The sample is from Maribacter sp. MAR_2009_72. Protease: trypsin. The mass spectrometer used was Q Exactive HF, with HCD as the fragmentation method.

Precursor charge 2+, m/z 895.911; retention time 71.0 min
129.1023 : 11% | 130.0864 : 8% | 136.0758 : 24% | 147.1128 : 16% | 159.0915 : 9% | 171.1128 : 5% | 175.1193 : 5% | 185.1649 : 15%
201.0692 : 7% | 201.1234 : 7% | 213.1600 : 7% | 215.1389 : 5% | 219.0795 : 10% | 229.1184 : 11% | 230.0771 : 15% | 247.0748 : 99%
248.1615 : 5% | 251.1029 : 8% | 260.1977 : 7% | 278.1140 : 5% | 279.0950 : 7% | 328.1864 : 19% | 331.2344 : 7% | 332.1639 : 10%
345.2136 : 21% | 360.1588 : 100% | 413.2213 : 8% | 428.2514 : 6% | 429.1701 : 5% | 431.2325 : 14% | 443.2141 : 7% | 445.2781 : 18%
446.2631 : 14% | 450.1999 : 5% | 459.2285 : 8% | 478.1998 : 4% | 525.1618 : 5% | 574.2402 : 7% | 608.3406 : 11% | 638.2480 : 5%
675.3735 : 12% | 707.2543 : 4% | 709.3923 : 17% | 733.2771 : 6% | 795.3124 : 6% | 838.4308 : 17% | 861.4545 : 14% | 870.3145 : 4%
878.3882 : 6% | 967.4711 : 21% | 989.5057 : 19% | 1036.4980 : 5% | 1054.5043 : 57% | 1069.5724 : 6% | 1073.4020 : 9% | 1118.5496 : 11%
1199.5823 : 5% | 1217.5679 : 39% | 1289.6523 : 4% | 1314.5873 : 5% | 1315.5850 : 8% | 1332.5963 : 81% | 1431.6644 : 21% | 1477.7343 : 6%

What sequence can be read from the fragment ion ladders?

Precursor record: m/z 895.911 | charge 2+ | neutral mass 1789.807 Da.

y series, C-terminal residue first, counted from water plus a proton (19.018):
y1 147.1128: +128.0950 = K
y2 260.1977: +113.0849 = L/I
y3 331.2344: +71.0367 = A
y4 445.2781: +114.0437 = N
y5 608.3406: +163.0625 = Y
y6 709.3923: +101.0517 = T
y7 838.4308: +129.0385 = E
y8 967.4711: +129.0403 = E
y9 1054.5043: +87.0332 = S
y10 1217.5679: +163.0636 = Y
y11 1332.5963: +115.0284 = D
y12 1431.6644: +99.0681 = V
End of the y ladder to MH+: 359.15 = an unassigned stretch

The b series goes from the N-terminus, and its starting value is a proton (1.007):
b2 247.0748: +246.0675 = a gap that could be D + M
b3 360.1588: +113.0840 = L/I
b4 459.2285: +99.0697 = V

Result: <246.0675>LVDYSEETYNALK, incomplete where a mass is shown. Each L may be isoleucine.

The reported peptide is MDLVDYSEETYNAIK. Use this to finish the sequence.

MD accounts for the 246.0675 gap (calc. 246.067).
Calculated mass 1789.808 Da; observed 1789.807 Da.

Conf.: 99%
Ion assignments:
y(1)-18	129.1023
y(1)-17	130.0864
Imm-Y	136.0758
y(1)	147.1128
LV-28 internal	185.1649
DL-28 internal	201.1234
LV internal	213.1600
a(2)	219.0795
DL internal	229.1184
b(2)	247.0748
YS internal	251.1029
y(2)	260.1977
YN internal	278.1140
DY internal	279.0950
DLV internal	328.1864
y(3)	331.2344
a(3)	332.1639
b(3)	360.1588
y(4)-17	428.2514
a(4)	431.2325
DLVD internal	443.2141
y(4)	445.2781
TYNA internal	450.1999
b(4)	459.2285
y(5)	608.3406
y(6)	709.3923
y(7)	838.4308
y(8)	967.4711
y(9)-18	1036.4980
y(9)	1054.5043
y(10)	1217.5679
y(11)-18	1314.5873
y(11)-18 13C	1315.5850
y(11)	1332.5963
y(12)	1431.6644